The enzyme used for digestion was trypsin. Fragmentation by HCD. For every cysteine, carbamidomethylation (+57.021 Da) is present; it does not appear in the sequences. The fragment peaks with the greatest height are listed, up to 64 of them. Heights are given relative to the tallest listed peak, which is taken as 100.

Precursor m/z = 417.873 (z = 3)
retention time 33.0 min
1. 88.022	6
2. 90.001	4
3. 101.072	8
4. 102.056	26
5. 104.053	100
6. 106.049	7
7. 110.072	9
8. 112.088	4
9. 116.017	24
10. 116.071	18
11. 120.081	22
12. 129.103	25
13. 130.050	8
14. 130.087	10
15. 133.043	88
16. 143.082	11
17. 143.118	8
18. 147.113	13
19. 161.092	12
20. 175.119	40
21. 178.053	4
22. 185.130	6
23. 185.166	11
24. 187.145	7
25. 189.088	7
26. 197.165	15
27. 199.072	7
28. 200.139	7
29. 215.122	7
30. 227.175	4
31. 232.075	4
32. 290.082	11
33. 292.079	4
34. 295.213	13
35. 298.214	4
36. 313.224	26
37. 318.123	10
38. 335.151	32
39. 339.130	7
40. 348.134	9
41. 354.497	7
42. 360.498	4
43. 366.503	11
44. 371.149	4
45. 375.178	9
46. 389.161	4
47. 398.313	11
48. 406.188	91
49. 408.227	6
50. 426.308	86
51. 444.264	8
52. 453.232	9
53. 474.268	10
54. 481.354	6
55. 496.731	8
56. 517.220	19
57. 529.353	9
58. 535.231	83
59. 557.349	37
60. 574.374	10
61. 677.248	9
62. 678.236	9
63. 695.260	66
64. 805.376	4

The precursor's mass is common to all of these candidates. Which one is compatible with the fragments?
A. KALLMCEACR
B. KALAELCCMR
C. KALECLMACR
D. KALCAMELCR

Candidate A, KALLMCEACR.

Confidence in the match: high
Peak identities: E immonium at 102.056, M immonium at 104.053, R-NH3 immonium at 112.088, C(cam) immonium at 133.043, y1 at 175.119, int. AL at 185.130, b2 at 200.139, int. LL at 227.175, int. AC at 232.075, int. CE at 290.082, int. MC at 292.079, b3-H2O at 295.213, int. ALL at 298.214, b3 at 313.224, y2-NH3 at 318.123, y2 at 335.151, y5-H2O²⁺ at 339.130, y5²⁺ at 348.134, y3-NH3 at 389.161, a4 at 398.313, y3 at 406.188, b4 at 426.308, y4-H2O at 517.220, a5 at 529.353, y4 at 535.231, b5 at 557.349, y5-H2O at 677.248, y5-NH3 at 678.236, y5 at 695.260